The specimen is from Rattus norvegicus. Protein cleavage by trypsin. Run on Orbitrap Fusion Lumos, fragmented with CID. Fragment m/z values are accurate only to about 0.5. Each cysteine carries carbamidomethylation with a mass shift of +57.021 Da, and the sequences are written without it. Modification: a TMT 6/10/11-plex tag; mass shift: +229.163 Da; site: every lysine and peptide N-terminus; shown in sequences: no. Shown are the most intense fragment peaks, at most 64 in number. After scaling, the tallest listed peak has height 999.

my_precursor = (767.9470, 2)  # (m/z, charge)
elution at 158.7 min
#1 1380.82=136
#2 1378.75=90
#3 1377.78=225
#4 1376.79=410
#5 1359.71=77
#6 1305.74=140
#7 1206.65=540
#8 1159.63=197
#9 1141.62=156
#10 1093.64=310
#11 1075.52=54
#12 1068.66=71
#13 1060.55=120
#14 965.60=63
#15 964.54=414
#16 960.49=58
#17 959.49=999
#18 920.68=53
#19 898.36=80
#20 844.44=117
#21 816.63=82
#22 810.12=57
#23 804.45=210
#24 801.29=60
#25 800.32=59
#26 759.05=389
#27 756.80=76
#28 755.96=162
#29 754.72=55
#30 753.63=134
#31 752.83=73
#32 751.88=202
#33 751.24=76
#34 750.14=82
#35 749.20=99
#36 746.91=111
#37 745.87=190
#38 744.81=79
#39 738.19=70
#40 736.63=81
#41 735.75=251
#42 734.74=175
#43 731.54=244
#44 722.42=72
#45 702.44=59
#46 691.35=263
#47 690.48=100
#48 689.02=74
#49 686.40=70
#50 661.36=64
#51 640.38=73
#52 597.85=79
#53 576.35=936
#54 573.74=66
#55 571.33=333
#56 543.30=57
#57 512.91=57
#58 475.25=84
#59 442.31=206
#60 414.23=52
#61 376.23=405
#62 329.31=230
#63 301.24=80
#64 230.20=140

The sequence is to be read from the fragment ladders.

The precursor's neutral mass is 1533.879 Da, given m/z 767.9470 and charge 2+.

From the C-terminus, the y series, with water plus one proton (19.018) as its origin:
y1 376.23: +357.21 = K(+229.16)
y2 475.25: +99.02 = V
y3 576.35: +101.10 = T
y4 691.35: +115.00 = D
y5 804.45: +113.10 = L/I
y6 964.54: +160.09 = C(+57.02)
y7 1093.64: +129.10 = E
y8 1206.65: +113.01 = L/I
Gap between the last y ion and the whole peptide (MH+): 328.24 = V with the terminal +229.16

Reading from the N-terminal end, the b series starts at a proton (1.007):
b1 329.31: +328.30 = V with the terminal +229.16
b2 442.31: +113.00 = L/I
b3 571.33: +129.02 = E
b5 844.44: +273.11 = possibly C(+57.02) + L/I, or S + W (order not shown)
b6 959.49: +115.05 = D
b7 1060.55: +101.06 = T
b8 1159.63: +99.08 = V
(MH+ - H2O) less the final b ion: 357.25 = K(+229.16)

Match: VLECLDTVK, calculated mass 1533.884 Da. The masses do not tell L from I, so that choice is not read from the ladders.

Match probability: 99%
Fragment ions: 301.24 = a1, 329.31 = b1, 376.23 = y1, 414.23 = a2, 442.31 = b2, 475.25 = y2, 543.30 = a3, 571.33 = b3, 576.35 = y3, 691.35 = y4, 759.05 = precursor-H2O^2+, 804.45 = y5, 844.44 = b5, 959.49 = b6, 960.49 = b6 isotope, 964.54 = y6, 965.60 = y6 isotope, 1060.55 = b7, 1075.52 = y7-H2O, 1093.64 = y7, 1141.62 = b8-H2O, 1159.63 = b8, 1206.65 = y8